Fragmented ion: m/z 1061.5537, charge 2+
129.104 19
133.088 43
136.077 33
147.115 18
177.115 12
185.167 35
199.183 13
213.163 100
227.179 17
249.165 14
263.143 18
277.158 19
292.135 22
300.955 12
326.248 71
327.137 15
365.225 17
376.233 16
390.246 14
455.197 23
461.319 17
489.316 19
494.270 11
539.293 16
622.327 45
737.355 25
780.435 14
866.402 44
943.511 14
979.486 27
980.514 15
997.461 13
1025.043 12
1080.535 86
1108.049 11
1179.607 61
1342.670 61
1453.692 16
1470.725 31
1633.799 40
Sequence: VLLYYQYVTIEDGAEFAK
Estimated confidence: 99%
Chemical formula: C101H148N20O30 | Calculated mass: 2121.0670 Da | Cleavages seen: 14 of 17 | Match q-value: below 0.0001 | Source protein: tRNA uridine(34) hydroxylase (trhO, A0A2R8A1M9) | Taxon: Carnobacterium divergens | Observed mass: 2121.093 Da
Fragment annotation: y1 147.115 | y3 365.225 | y4 494.270 | y6 622.327 | y7 737.355 | y8 866.402 | y9 979.486 | y10 1080.535 | y11 1179.607 | y12 1342.670 | y13 1470.725 | y14 1633.799 | b2 213.163 | b3 326.248 | b4 489.316 | b6 780.435 | b7 943.511 | y1-H2O 129.104 | y13-NH3 1453.692 | a2 185.167 | a4 461.319 | internal-LL-CO 199.183 | internal-LL 227.179 | internal-LY-CO 249.165 | internal-YV 263.143 | internal-LY 277.158 | internal-YQ 292.135 | internal-YY 327.137 | internal-LLY 390.246 | internal-YYQ 455.197 | imm Y 136.077

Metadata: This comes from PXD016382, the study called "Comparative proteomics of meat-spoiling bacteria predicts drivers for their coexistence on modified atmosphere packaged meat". Conditions of this sample: material: bacterial cells; medium: meat simulation medium; time: exponential growth phase. The peptides result from digestion with trypsin. The spectra come from Q Exactive HF-X, and fragmentation was by HCD.